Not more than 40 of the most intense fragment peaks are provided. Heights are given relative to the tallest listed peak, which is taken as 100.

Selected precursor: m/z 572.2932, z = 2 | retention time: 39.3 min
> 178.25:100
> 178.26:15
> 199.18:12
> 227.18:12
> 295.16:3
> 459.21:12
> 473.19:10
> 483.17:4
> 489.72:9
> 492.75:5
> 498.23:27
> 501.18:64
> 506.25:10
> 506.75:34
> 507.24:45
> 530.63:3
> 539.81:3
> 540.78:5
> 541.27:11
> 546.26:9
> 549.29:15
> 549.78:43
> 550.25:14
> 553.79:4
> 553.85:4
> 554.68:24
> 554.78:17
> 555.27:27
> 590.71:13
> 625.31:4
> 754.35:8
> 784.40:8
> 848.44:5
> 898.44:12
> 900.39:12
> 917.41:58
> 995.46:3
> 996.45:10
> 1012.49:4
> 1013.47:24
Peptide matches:
- LLYEHQNNL (confidence 99%)
Modifications: none
Chemical formula: C51H78N14O16
Calculated mass: 1142.5720 Da
Intensity explained: 39%
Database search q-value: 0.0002
Protein: Dynein regulatory complex subunit 4 (GAS8, O95995)
Location: 105-113
Protein's organism: Homo sapiens
Residues whose order the peaks leave open: H5-Q6
Peak labels: 625.31 y5 | 754.35 y6 | 917.41 y7 | 459.21 y7^2 | 227.18 b2 | 784.40 b6 | 898.44 b7 | 1012.49 b8 | 506.75 b8^2 | 900.39 y7-17 | 1013.47 y8-17 | 507.24 y8-17^2 | 995.46 b8-17 | 498.23 b8-17^2 | 199.18 a2

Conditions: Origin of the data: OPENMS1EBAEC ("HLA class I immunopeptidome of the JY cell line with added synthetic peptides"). The biological material was derived from Homo sapiens. Sample conditions: strain: JY cell line. No enzymatic digestion preceded the measurement of these peptides. The fragmentation method was CID.